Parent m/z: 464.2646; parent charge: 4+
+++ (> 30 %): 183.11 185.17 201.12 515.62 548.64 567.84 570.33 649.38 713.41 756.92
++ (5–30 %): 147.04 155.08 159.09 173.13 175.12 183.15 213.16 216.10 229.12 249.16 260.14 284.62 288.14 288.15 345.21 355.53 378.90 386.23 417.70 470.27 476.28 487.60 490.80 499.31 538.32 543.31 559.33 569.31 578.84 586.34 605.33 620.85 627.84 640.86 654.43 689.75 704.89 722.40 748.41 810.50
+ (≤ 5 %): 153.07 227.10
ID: LDLSQYHAVAVRRVLN
Estimated confidence: fairly confident, 90%
PTMs: none
Chemical formula: C82H136N26O23
Matched intensity: 54%
Cleavages seen: 7 of 15
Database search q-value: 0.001
Source protein: Sulfhydryl oxidase 1 (Qsox1, Q8BND5)
Residues: 208-223
Measured neutral mass: 1853.029 Da
Matched peaks:
185.17,internal VL-CO
201.12,a2
213.16,internal VL
216.10,internal SQ
229.12,b2
345.21,y3
378.90,y10^3+
490.80,y9-NH3^2+
499.31,y9^2+
559.33,y10-NH3^2+
567.84,y10^2+
640.86,y11-NH3^2+
649.38,y11^2+
704.89,y12-NH3^2+
713.41,y12^2+
748.41,y13-NH3^2+
756.92,y13^2+
810.50,y7-NH3

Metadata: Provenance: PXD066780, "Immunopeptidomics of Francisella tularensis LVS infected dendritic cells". The peptides were not produced by a protease digestion step. Tandem mass spectra were obtained on Q Exactive.